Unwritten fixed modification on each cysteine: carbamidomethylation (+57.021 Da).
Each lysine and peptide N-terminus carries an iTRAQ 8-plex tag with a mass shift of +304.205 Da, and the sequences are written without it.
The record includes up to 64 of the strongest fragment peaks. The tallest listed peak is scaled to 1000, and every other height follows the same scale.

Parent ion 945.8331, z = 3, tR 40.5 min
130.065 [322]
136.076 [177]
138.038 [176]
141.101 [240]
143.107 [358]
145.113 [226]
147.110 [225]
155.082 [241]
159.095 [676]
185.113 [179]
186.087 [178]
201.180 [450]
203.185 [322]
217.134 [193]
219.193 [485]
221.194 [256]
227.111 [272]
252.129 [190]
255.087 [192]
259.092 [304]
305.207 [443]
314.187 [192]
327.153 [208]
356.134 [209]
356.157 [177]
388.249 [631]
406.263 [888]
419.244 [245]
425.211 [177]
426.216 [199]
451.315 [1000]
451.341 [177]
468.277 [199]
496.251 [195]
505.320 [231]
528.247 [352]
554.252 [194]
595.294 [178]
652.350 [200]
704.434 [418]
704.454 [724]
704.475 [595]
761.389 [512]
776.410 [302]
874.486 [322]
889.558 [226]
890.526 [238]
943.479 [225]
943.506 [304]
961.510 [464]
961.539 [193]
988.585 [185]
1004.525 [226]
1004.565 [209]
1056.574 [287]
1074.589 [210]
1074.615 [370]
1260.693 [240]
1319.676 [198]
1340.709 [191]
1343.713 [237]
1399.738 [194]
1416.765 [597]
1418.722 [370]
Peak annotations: 451.32 y1, 704.45 y4, 890.53 y6, 1004.57 y7, 1416.77 y11, 406.26 b1, 761.39 b4, 874.49 b5, 961.51 b6, 1074.59 b7, 1260.69 b8, 1418.72 b10, 1399.74 y11-NH3, 943.51 b6-H2O, 1056.57 b7-H2O, 1343.71 b9-H2O, 159.10 imm(W)
Top candidate: TPEELSIWTGPPFANGQ[+0.9840]PGVK as its M+1 isotope (confidence 0.45); else TPEELSIWTGPPFAN[+0.9840]GQPGVK as its M+1 isotope (confidence 0.40)
Observed mass: 2834.477 Da (M+1 peak)

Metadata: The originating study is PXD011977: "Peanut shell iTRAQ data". The sample originates from Arachis hypogaea. Sample conditions: run type: fraction series; material: shell; extract: high-pH reversed-phase peptide fraction; itraq channels: mixed treatment conditions. The sample was digested using trypsin. Instrument: TripleTOF 5600.